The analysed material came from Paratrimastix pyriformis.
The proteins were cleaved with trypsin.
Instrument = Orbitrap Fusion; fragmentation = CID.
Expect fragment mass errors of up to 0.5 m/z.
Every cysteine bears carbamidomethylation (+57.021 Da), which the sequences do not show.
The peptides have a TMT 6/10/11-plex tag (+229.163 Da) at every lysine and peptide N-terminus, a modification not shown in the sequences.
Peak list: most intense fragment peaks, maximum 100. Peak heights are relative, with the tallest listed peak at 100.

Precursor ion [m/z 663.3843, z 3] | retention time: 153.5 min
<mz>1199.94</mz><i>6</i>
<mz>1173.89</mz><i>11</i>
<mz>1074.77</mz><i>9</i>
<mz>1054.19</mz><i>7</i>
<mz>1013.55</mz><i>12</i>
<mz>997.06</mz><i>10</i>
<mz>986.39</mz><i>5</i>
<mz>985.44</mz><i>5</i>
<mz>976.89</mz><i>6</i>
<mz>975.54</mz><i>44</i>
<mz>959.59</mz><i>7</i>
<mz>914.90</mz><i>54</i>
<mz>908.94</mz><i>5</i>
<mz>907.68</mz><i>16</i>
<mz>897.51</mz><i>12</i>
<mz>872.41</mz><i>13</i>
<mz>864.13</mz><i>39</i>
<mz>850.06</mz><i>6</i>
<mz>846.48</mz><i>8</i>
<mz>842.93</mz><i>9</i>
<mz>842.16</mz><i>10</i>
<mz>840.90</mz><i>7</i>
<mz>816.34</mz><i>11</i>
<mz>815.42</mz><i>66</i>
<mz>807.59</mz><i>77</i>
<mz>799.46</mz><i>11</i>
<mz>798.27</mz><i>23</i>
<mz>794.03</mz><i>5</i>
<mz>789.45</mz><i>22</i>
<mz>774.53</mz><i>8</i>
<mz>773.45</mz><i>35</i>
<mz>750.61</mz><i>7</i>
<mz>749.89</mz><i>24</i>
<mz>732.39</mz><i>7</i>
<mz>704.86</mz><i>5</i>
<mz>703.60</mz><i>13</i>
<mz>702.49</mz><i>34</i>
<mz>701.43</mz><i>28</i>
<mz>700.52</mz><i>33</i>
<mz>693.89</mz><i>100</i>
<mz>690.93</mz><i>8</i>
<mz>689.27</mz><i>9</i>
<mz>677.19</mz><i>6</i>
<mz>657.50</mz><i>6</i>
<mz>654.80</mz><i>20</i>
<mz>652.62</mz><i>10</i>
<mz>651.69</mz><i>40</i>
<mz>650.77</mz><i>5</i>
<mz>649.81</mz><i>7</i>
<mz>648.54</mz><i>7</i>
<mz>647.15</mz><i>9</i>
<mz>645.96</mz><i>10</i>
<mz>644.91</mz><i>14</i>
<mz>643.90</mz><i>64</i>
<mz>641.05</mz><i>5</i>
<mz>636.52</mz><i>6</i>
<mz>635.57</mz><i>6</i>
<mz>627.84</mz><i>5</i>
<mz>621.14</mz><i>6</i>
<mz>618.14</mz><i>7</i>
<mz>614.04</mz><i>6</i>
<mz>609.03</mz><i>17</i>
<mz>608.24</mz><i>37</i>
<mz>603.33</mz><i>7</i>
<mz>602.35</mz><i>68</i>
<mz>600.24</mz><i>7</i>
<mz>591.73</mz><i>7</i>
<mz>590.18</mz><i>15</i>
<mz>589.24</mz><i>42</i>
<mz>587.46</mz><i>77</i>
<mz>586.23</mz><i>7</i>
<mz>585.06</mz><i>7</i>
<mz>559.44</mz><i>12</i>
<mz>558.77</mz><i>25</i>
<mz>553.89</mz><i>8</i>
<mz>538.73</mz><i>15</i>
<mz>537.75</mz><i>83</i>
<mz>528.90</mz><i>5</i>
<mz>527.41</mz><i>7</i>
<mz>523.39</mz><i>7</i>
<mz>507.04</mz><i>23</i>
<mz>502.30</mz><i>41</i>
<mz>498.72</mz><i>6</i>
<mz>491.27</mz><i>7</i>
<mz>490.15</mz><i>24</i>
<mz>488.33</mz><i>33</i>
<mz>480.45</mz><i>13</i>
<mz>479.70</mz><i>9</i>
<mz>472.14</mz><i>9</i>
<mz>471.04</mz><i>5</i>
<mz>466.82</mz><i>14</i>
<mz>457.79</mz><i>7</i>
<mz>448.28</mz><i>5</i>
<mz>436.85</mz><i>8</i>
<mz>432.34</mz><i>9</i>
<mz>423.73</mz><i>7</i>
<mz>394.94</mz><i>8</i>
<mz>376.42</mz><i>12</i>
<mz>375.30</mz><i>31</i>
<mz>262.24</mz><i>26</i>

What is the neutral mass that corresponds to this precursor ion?
It comes to 1987.131 Da, via (m/z − 1.00728) × 3.

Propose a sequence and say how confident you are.
LFAEVGEVVNVNIISR (very high, 99%)

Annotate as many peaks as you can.
y2 = 262.24, y3 = 375.30, y4 = 488.33, y5 = 602.35, y7 = 815.42, y8²⁺ = 457.79, y9 = 1013.55, y12²⁺ = 649.81, y14²⁺ = 749.89, b2 = 490.15, b5 = 789.45, b6 = 846.48, b7 = 975.54, b8 = 1074.77, b8²⁺ = 537.75, b9²⁺ = 587.46, b11²⁺ = 693.89, b13²⁺ = 807.59, b14²⁺ = 864.13, b15²⁺ = 907.68, b2 iso1 = 491.27, y5 iso1 = 603.33, y7 iso1 = 816.34

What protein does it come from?
Polyadenylate-binding protein 8 (PAPYR_6708, A0ABQ8UKF4), residues 455 to 470; number of other genes with the same peptide: 1.